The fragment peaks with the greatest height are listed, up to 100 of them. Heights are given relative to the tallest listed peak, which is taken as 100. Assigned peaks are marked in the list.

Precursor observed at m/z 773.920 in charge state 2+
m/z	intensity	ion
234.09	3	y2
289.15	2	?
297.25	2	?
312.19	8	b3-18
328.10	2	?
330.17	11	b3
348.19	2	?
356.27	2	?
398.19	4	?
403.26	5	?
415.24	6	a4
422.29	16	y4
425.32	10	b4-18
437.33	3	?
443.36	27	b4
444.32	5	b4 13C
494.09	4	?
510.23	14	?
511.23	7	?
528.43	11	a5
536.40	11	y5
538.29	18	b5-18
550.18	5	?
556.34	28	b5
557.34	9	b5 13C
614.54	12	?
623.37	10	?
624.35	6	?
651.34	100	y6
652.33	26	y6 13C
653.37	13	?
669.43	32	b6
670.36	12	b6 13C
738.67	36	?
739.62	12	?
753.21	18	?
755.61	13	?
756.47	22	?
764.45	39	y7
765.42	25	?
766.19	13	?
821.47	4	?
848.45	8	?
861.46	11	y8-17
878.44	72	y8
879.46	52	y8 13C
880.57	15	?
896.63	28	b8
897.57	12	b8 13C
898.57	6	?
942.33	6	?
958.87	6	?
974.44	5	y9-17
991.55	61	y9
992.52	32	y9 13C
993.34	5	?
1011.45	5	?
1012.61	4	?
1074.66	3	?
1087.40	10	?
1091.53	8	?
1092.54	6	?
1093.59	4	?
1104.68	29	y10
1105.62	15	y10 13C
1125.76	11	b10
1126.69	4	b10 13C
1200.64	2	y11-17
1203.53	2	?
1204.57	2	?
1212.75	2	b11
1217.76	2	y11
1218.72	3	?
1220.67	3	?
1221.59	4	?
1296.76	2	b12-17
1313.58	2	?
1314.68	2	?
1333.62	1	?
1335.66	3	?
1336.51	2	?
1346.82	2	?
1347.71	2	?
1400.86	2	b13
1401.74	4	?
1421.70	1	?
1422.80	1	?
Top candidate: LSEIILNIN[Deamidated]NSTSK, probability 95%
PTMs: deamidation on N9
Elemental formula: C66H115N17O25
Monoisotopic mass: 1545.8250 Da
Matched intensity: 67%
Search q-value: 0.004
From protein: SWI/SNF chromatin-remodeling complex subunit SWI1 (SWI1, P09547)
Position in protein: 1207-1220
Precursor neutral mass: 1545.825 Da
Order not fixed by the main ion series: L1-E3

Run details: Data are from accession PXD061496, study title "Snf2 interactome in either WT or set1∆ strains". This one is from Saccharomyces cerevisiae. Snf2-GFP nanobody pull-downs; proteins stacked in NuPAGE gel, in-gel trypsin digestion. Conditions of this sample: material: Snf2-GFP affinity purification; extract: GFP nanobody pull-down, in-gel trypsin digest. The proteins were cleaved with trypsin. MS instrument: Orbitrap Fusion. The fragment scans are low resolution (about ±0.5 m/z).